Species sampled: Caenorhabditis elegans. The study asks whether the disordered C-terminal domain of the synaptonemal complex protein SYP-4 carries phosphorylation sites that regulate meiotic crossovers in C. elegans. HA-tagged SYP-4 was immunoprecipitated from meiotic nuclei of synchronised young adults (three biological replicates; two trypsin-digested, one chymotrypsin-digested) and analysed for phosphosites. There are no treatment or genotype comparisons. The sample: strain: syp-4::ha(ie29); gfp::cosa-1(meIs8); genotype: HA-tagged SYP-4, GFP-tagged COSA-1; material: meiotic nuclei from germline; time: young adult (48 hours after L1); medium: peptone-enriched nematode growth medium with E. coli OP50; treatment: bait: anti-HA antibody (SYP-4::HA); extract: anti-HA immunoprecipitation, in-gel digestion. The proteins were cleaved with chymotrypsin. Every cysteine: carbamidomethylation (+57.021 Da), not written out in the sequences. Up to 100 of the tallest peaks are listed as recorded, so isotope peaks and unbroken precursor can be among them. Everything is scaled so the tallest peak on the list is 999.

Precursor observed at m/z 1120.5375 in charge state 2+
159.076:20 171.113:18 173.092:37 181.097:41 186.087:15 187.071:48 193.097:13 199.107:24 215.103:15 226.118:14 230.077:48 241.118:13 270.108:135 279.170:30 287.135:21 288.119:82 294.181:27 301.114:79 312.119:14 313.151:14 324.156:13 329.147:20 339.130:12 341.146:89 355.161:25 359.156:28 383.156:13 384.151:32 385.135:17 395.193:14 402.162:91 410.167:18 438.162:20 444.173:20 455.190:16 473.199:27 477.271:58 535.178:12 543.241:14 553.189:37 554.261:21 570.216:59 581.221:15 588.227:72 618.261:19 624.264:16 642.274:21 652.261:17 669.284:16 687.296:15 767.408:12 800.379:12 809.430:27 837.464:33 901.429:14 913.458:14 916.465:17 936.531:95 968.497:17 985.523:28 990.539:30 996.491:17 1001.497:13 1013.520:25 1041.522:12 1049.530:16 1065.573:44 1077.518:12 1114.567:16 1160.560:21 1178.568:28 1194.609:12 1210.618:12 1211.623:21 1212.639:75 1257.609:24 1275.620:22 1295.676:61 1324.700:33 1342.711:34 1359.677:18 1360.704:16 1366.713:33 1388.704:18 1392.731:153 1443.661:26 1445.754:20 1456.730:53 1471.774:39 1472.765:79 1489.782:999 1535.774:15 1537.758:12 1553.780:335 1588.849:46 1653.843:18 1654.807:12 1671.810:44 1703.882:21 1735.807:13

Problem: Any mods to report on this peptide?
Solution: The answer is yes: oxidation on M10.

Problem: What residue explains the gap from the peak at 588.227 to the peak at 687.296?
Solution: The gap equals 99.069 and corresponds to valine (V), which has a residue mass of 99.068.

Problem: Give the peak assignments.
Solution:
* 279.17 = y2
* 477.27 = y4
* 837.46 = y7
* 936.53 = y8
* 1065.57 = y9
* 1212.64 = y10
* 1359.68 = y11
* 1456.73 = y12
* 1553.78 = y13
* 187.07 = b2
* 288.12 = b3
* 359.16 = b4
* 473.20 = b5
* 588.23 = b6
* 687.30 = b7
* 1295.68 = y11-CH4SO
* 1392.73 = y12-CH4SO
* 1489.78 = y13-CH4SO
* 1535.77 = y13-H2O
* 1588.85 = y14-CH4SO
* 1703.88 = y15-CH4SO
* 270.11 = b3-H2O
* 341.15 = b4-H2O
* 455.19 = b5-H2O
* 570.22 = b6-H2O
* 669.28 = b7-H2O
* 159.08 = a2
* 287.14 = internal TAN
* 294.18 = internal VPP
* 301.11 = internal AND
* 329.15 = internal NDV
* 402.16 = internal TAND
* 618.26 = internal PPM[+15.9949]FE

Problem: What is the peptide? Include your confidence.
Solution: DATANDVPPM[+15.9949]FEVRGFPTLF (99%)

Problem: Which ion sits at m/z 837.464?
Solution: Ion y7 is the peak at m/z 837.464: the last 7 residues (RGFPTLF), charge 1+.